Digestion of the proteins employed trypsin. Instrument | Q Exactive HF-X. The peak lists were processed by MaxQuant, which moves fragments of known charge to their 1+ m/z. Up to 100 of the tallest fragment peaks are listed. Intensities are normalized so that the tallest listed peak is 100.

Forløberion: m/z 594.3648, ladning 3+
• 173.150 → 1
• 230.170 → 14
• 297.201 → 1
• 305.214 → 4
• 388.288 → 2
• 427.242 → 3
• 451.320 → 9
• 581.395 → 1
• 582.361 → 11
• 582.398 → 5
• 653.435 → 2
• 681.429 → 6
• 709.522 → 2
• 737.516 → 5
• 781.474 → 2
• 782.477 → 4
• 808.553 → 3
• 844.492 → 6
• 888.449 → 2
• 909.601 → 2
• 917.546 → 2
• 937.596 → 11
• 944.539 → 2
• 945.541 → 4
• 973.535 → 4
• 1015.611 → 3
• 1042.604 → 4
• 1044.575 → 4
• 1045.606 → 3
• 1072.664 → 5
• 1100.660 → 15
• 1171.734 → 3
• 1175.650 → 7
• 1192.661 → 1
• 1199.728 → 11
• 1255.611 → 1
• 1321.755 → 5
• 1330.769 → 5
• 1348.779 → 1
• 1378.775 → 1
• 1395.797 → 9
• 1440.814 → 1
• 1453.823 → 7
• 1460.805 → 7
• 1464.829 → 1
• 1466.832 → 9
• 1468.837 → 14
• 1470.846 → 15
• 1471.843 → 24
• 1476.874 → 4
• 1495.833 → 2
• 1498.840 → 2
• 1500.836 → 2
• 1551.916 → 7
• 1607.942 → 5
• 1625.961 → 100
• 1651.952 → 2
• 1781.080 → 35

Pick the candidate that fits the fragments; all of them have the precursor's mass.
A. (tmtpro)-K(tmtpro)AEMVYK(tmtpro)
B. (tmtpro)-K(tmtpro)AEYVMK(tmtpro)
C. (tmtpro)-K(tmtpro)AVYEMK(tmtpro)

Answer B: (tmtpro)-K(tmtpro)AEYVMK(tmtpro).

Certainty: 0.99
Assignments:
| m/z | ion |
|---|---|
| 1781.080 | prec |
| 1100.660 | b4 |
| 1199.728 | b5 |
| 582.361 | y2 |
| 937.596 | b3 |
| 451.320 | y1 |
| 844.492 | y4 |
| 681.429 | y3 |
| 737.516 | b1 |
| 1072.664 | a4 |
| 1330.769 | b6 |
| 305.214 | cleaved tag |
| 1044.575 | y6 |
| 973.535 | y5 |
| 1171.734 | a5 |
| 808.553 | b2 |
| 709.522 | a1 |
| 909.601 | a3 |